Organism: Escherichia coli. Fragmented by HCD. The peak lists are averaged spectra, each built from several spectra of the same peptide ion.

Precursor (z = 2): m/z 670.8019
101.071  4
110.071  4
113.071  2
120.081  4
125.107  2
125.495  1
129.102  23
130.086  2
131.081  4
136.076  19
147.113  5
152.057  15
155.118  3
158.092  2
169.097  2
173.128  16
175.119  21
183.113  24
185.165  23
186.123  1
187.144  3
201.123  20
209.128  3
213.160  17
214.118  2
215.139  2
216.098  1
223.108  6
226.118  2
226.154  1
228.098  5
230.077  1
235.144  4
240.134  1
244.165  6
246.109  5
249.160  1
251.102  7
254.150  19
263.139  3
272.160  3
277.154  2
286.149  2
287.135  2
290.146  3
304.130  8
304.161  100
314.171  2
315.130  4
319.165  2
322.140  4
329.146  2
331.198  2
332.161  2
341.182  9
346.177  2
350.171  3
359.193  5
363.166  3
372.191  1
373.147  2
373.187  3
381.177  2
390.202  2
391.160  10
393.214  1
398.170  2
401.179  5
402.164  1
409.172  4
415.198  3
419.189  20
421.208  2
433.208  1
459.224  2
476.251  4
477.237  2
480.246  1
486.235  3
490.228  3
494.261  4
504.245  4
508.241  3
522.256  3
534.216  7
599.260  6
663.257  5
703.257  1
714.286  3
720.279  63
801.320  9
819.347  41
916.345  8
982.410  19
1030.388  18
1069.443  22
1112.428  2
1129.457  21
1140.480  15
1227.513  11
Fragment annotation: 175.119: y1 +R, 304.161: y2 +E, 419.189: y3 +N[Deamidated], 534.216: y4 +D, 663.257: y5 +E, 720.279: y6 +G, 819.347: y7 +V, 982.410: y8 +Y, 1069.443: y9 +S, 1140.480: y10 +A, 1227.513: y11 +S, 201.123: b2 +LS, 272.160: b3 +A, 359.193: b4 +S, 522.256: b5 +Y, 158.092: y1-NH3, 286.149: y2-H2O, 287.135: y2-NH3, 401.179: y3-H2O, 402.164: y3-NH3, 703.257: y6-NH3, 183.113: b2-H2O, 254.150: b3-H2O, 341.182: b4-H2O, 504.245: b5-H2O, 173.128: a2, 244.165: a3, 331.198: a4, 494.261: a5, 223.108: int SY-CO, 228.098: int SAS-H2O, 235.144: int YV-CO, 246.109: int SAS, 251.102: int SY, 263.139: int YV, 304.130: int ASY-H2O, 322.140: int ASY, 332.161: int SYV-H2O, 350.171: int SYV, 409.172: int SASY, 421.208: int ASYV, 136.076: immonium Y
Candidate: LSASYVGEDN[Deamidated]ER
Probability: 99%
Modified residues: deamidation on N10
Calculated mass: 1339.5892 Da
Explained intensity: 67%
Backbone bonds with an ion: 11 of 11
Stretches of unproven order: none